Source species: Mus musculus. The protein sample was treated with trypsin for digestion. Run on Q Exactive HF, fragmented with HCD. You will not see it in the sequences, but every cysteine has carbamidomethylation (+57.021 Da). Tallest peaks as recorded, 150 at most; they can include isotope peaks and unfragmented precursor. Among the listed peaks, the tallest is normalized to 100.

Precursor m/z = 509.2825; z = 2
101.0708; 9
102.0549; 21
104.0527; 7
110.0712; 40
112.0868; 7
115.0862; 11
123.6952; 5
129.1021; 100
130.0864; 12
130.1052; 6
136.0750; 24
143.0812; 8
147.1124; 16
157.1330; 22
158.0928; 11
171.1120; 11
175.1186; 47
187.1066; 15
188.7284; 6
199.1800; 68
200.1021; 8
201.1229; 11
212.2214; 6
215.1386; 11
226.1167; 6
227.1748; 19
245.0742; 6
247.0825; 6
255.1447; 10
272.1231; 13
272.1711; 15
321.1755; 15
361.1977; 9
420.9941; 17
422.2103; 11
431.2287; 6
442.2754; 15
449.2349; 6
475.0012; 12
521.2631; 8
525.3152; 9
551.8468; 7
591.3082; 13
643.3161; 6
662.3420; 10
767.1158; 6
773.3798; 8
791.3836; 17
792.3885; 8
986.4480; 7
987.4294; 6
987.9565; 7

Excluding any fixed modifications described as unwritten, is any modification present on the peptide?
No modifications to list.

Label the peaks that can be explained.
147.1124 y(1) +K, 321.1755 y(3) +SS, 449.2349 y(4) +Q, 591.3082 y(6) +AA, 662.3420 y(7) +A, 791.3836 y(8) +E, 227.1748 b(2) +LL, 129.1021 y(1)-18, 130.0864 y(1)-17, 431.2287 y(4)-18, 773.3798 y(8)-18, 199.1800 a(2), 272.1231 internal EAA, 101.0708 imm(Q), 102.0549 imm(E), 130.1052 y(1)-18 M+1, 792.3885 y(8) M+1

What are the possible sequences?
LLEAAAQSSK, very strong

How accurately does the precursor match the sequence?
Calculation gives m/z 509.2824, hence an error of +0.2 ppm.

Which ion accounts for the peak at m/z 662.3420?
The m/z 662.3420 peak is y(7), meaning the last 7 residues (AAAQSSK), charge 1+.